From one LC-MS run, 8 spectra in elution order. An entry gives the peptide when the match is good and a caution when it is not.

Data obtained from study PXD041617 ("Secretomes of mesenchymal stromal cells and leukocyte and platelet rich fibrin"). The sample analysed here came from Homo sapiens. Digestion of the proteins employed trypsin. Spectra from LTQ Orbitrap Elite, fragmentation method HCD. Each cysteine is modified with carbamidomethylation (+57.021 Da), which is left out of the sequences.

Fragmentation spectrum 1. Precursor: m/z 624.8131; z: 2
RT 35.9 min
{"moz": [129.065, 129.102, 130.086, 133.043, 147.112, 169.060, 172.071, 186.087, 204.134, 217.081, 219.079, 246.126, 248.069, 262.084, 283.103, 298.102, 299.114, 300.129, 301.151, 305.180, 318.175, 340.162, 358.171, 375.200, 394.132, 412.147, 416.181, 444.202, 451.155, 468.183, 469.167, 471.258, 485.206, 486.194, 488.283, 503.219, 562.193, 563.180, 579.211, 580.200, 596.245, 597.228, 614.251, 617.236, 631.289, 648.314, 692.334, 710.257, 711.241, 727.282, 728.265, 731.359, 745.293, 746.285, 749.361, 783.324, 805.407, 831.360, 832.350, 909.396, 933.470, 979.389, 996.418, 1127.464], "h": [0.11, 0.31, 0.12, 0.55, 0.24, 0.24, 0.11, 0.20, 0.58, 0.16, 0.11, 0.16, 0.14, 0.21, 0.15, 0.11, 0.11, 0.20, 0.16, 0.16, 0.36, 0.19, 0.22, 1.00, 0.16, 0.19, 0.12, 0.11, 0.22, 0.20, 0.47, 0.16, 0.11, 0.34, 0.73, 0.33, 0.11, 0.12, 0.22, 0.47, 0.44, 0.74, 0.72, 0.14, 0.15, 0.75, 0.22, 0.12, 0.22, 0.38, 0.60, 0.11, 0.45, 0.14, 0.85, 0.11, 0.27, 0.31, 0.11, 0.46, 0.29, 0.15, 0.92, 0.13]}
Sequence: DTVQIHDITGK, carrying a sodium ion in place of a proton (+21.982 Da) at an undetermined site (40%)
Peak identities: 204.134: y2 | 831.360: b7 | 129.102: y1-18 | 933.470: y8 | 805.407: y7 | 147.112: y1 | 692.334: y6 | 217.081: b2 | 305.180: y3 | 416.181: b7^2 | 130.086: y1-17 | 444.202: b4

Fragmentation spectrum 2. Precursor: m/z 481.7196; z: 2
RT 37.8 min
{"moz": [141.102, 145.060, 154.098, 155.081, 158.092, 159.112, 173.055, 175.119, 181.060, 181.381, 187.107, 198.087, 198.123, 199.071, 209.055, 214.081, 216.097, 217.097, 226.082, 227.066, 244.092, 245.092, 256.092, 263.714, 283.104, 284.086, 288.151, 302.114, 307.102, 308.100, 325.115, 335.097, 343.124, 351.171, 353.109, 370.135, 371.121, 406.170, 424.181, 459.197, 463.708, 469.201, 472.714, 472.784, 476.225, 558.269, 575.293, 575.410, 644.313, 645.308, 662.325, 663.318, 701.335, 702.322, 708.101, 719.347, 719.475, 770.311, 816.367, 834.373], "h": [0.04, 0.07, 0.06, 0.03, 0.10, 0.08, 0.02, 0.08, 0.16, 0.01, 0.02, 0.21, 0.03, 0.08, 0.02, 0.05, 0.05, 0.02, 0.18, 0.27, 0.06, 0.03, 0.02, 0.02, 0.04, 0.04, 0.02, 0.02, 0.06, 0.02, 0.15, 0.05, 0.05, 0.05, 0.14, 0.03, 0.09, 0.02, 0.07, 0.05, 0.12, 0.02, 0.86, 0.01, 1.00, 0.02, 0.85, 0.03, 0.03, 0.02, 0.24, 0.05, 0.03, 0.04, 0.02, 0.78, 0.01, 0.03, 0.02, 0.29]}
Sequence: QDGSVD[Dehydrated]FGR (85%)
Bonds covered: 6 of 8
Peak identities: 476.225: y4 | 472.714: precursor-18^2 | 575.293: y5 | 719.347: y7 | 834.373: y8 | 227.066: b2-17 | 662.325: y6 | 226.082: b2-18 | 158.092: y1-17 | 371.121: b4-17 | 175.119: y1 | 159.112: internal-SV-28 | 145.060: internal-GS | 244.092: b2 | 216.097: a2 | 459.197: y4-17 | 351.171: y7-18^2 | 702.322: y7-17 | 284.086: b3-17 | 283.104: b3-18 | 701.335: y7-18 | 770.311: b8-18 | 245.092: internal-D[Dehydrated]F | 644.313: y6-18 | 370.135: b4-18 | 288.151: y5^2 | 558.269: y5-17 | 302.114: internal-D[Dehydrated]FG | 187.107: internal-SV | 469.201: b5-18 | 217.097: internal-D[Dehydrated]F-28 | 173.055: internal-DG | 816.367: y8-18

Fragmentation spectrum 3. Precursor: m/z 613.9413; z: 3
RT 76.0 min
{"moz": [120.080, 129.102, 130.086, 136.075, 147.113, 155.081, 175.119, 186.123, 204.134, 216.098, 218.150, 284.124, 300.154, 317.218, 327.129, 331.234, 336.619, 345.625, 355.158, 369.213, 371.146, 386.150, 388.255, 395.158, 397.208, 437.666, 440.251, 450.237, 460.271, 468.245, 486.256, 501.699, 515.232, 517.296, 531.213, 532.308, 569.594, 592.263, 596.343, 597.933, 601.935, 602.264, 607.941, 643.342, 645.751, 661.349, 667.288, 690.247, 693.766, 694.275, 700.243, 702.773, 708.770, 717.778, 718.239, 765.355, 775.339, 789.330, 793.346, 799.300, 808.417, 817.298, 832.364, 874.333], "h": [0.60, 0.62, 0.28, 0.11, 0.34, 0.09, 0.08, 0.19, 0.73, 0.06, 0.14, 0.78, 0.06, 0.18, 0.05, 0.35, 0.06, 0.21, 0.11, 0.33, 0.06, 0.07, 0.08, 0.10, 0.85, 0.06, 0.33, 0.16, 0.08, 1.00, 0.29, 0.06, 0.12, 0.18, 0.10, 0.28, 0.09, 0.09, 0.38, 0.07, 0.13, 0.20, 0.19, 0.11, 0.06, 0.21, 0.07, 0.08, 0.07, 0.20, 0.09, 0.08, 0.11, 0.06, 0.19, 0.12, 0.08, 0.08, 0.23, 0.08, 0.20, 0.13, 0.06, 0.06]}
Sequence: DSGRDYVSQFEGSALGK and an aluminium ion in place of three protons (+23.958 Da), position not fixed by the fragments (90%)
Peak identities: 204.134: y2 | 129.102: y1-18 | 120.080: imm F | 147.113: y1 | 130.086: y1-17 | 532.308: y6 | 661.349: y7 | 808.417: y8 | 186.123: y2-18 | 607.941: precursor-18^3 | 718.239: b6 | 317.218: y3 | 817.298: b7 | 136.075: imm Y | 643.342: y7-18 | 388.255: y4 | 799.300: b7-18 | 717.778: b13-18^2 | 645.751: b11-18^2 | 216.098: internal-GSA

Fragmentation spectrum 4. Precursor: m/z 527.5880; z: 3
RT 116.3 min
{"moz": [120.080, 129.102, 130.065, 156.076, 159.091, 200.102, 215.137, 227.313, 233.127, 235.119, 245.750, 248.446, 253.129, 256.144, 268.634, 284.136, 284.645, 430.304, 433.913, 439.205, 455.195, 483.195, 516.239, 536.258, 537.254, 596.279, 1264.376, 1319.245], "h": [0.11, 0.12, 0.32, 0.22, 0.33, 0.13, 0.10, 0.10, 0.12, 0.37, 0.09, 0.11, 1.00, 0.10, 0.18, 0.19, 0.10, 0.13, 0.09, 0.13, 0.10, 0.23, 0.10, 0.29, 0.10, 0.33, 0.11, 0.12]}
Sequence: SGAQATWTELPWPH (90%)
Bonds covered: 5 of 13
Cleavage: one end was not made by the enzyme
Peak identities: 253.129: y2 | 235.119: y2-18 | 159.091: imm W | 536.258: y4 | 156.076: y1 | 284.136: internal-PW | 268.634: y4^2 | 200.102: internal-AQ | 439.205: y3 | 516.239: b6 | 256.144: internal-PW-28

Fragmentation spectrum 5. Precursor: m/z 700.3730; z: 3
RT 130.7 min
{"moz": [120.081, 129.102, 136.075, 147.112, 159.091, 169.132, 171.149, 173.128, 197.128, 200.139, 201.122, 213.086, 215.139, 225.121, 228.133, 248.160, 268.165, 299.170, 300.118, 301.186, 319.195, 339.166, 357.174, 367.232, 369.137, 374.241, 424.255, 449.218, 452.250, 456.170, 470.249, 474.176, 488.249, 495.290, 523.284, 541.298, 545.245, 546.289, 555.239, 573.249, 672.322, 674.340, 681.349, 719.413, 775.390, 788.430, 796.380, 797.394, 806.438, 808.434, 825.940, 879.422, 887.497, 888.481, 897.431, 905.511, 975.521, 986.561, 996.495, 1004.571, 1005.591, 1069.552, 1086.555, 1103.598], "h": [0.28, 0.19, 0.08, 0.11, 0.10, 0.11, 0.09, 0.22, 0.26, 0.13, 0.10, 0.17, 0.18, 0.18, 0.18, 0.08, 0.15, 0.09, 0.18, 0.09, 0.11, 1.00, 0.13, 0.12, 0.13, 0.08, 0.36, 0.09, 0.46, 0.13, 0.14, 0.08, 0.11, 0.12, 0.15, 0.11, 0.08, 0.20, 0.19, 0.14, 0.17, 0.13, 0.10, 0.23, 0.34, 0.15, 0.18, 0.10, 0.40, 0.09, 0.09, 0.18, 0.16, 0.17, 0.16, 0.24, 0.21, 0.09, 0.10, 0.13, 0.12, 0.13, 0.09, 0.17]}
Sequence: no confident match

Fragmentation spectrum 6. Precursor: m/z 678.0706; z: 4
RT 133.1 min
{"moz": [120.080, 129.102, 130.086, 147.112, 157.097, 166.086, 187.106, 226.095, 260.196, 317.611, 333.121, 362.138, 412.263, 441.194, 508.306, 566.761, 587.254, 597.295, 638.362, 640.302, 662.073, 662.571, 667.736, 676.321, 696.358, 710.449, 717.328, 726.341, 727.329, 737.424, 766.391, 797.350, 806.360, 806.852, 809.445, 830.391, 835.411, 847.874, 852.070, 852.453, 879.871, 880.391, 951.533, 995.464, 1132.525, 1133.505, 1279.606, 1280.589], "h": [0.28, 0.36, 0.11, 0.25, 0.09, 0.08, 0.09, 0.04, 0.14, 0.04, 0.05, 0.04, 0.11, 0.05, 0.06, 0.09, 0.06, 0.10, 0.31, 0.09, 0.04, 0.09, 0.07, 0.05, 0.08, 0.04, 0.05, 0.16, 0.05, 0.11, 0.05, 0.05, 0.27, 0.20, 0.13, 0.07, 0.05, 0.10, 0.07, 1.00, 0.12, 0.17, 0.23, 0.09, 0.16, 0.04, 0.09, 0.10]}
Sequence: [Carbamyl]-LVRPEVDVM[Oxidation]CTAFHDNEETFLK (85%)
Bonds covered: 15 of 21
Peak identities: 852.453: b7 | 129.102: a1 | 638.362: b5 | 120.080: imm F | 806.360: y13^2 | 147.112: y1 | 951.533: b8 | 726.341: y12^2 | 1132.525: y9 | 260.196: y2 | 879.871: y14^2 | 737.424: b6 | 412.263: b3 | 130.086: y1-17 | 847.874: y14-64^2 | 995.464: y8 | 157.097: b1 | 1279.606: y10 | 566.761: y9^2 | 640.302: y10^2 | 508.306: y4 | 797.350: y13-18^2 | 441.194: internal-PEVD | 333.121: internal-CTA | 717.328: y12-18^2 | 766.391: y6 | 662.073: precursor-64^4 | 362.138: internal-DVM[Oxidation]

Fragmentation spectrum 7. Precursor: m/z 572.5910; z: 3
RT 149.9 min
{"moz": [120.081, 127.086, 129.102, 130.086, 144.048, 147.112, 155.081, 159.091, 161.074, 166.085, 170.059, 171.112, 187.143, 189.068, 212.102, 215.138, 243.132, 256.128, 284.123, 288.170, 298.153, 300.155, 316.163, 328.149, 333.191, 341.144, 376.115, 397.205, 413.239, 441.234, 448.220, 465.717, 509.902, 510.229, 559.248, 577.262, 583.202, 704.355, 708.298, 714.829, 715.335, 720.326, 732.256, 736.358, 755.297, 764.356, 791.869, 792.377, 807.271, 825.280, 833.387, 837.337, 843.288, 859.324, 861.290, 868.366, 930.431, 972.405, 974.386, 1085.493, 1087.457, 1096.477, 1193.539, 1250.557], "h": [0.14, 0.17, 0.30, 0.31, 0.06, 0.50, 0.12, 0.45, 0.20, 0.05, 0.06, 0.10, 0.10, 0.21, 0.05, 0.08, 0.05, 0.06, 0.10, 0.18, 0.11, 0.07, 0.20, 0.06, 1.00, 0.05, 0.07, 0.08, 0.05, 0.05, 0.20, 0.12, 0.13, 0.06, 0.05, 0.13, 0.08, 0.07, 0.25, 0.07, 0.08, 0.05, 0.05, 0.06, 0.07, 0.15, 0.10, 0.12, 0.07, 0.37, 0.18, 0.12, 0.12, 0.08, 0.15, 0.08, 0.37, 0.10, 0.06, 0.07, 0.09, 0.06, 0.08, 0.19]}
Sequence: MGPTELLIEMEDWK + an aluminium ion in place of three protons (+23.958 Da) (site open) (90%)
Peak identities: 333.191: y2 | 147.112: y1 | 159.091: imm W | 130.086: y1-17 | 129.102: y1-18 | 708.298: y5 | 189.068: b2 | 316.163: y2-17 | 448.220: y3 | 161.074: a2 | 1250.557: b11-18 | 127.086: internal-GP-28 | 764.356: y12^2 | 861.290: y6 | 577.262: y4 | 509.902: y12^3 | 843.288: y6-18 | 155.081: internal-GP | 1087.457: y8 | 215.138: internal-EL-28 | 376.115: internal-MED | 974.386: y7 | 328.149: internal-PTE | 256.128: internal-GPT | 243.132: internal-EL | 441.234: internal-PTEL | 559.248: y4-18

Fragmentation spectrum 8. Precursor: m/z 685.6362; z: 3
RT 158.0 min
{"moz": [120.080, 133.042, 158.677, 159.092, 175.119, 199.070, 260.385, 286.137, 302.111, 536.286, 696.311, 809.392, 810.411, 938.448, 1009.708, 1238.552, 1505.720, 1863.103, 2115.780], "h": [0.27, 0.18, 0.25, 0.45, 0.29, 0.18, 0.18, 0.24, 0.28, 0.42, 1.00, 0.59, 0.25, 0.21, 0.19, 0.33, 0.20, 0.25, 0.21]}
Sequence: DGIWDVMGNEELCDFVR (90%)
Bonds covered: 7 of 16
Cleavage: one end was not made by the enzyme
Peak identities: 696.311: y5 | 809.392: y6 | 159.092: imm W | 536.286: y4 | 1238.552: y10 | 175.119: y1 | 302.111: internal-WD | 120.080: imm F | 286.137: b3 | 938.448: y7 | 133.042: imm C(cam)